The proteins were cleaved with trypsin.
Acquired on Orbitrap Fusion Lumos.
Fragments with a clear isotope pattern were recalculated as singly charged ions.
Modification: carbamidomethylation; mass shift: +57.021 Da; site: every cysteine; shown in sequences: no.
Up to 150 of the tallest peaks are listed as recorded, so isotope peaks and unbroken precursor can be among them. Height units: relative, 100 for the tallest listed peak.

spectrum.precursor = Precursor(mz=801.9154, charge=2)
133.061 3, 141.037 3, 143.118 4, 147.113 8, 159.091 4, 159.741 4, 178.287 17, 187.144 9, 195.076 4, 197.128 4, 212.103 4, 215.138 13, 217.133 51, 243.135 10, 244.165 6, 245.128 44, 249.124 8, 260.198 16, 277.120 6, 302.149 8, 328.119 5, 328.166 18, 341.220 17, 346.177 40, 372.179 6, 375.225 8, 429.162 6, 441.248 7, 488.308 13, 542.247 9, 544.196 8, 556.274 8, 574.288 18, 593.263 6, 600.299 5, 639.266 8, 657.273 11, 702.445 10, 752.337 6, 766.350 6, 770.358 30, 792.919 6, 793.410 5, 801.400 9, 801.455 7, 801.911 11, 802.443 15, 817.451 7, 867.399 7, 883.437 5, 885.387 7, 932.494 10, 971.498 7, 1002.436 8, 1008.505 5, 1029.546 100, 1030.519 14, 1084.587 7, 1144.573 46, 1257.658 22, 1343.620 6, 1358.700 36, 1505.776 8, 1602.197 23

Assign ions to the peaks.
{"147.113": "y1", "260.198": "y2", "375.225": "y3", "488.308": "y4", "702.445": "y6", "932.494": "y8", "1029.546": "y9", "1144.573": "y10", "1257.658": "y11", "1358.700": "y12", "1505.776": "y13", "245.128": "b2", "346.177": "b3", "574.288": "b5", "1002.436": "b9", "328.166": "b3-18", "441.248": "b4-18", "556.274": "b5-18", "217.133": "a2", "792.919": "precursor-18^2", "793.410": "precursor-17^2", "801.911": "precursor^2", "187.144": "internal TI-28", "197.128": "internal TI-18", "215.138": "internal TI", "249.124": "internal FT", "429.162": "internal PDDT", "542.247": "internal PDDTI"}

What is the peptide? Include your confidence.
PFTIDPDDTILDLK (99%)

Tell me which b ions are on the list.
b2, b3, b5 and b9.